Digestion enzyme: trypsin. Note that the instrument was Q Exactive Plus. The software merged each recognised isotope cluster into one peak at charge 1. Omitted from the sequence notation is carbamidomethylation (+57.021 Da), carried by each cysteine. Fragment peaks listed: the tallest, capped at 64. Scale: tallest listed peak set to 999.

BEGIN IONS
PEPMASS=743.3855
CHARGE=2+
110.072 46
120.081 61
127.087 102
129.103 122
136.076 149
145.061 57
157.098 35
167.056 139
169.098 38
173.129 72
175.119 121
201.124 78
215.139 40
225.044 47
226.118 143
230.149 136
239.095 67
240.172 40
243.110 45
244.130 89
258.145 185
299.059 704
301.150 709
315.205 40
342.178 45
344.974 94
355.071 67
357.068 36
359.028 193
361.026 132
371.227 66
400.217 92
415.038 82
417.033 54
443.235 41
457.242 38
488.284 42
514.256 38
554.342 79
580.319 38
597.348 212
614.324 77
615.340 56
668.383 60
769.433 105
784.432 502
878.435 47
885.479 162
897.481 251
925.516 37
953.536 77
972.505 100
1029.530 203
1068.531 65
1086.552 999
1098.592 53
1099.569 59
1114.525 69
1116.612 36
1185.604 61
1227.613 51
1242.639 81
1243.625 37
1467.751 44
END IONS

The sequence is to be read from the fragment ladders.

Precursor record: m/z 743.3855 | charge 2+ | neutral mass 1484.756 Da.

y ladder from the C-terminus, baseline water + proton = 19.018:
y1 175.119: +156.101 = R
y 488.284: +313.165 = a gap, left open
y 784.432: +296.148 = a gap, left open
y 885.479: +101.047 = T
y 972.505: +87.026 = S
y 1029.530: +57.025 = G
y 1086.552: +57.022 = G
y 1185.604: +99.052 = V
y 1242.639: +57.035 = G
Between the last y ion and the whole peptide (MH+): 243.12 = perhaps D + K, or R + S (order unknown)

In the b series, reading runs from the N-terminus and begins at a proton (1.007):
b 145.061: +144.054 = perhaps G + S (order unknown)
b 244.130: +99.069 = V
b 301.150: +57.020 = G
b 400.217: +99.067 = V
b 457.242: +57.025 = G
b 514.256: +57.014 = G

That gives [gap 144.054]VGVGGST[gap 296.148][gap 313.165]R; these steps do not settle the rest.

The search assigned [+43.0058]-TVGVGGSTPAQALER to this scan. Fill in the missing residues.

Gap 144.054 -> [+43.0058]-T (144.053)
Gap 296.148 -> PAQ (296.148)
Gap 313.165 -> ALE (313.164)
Calculated mass 1484.758 Da; observed 1484.756 Da.

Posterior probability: 90%
Labelled peaks: {"129.103": "int(VG-CO)", "145.061": "b1", "157.098": "int(VG)", "169.098": "int(PA)", "175.119": "y1", "226.118": "b2-H2O", "244.130": "b2", "301.150": "b3", "400.217": "b4", "443.235": "y8²⁺", "457.242": "b5", "488.284": "y4", "514.256": "b6", "784.432": "y7", "885.479": "y8", "972.505": "y9", "1029.530": "y10", "1068.531": "y11-H2O", "1086.552": "y11", "1185.604": "y12", "1242.639": "y13"}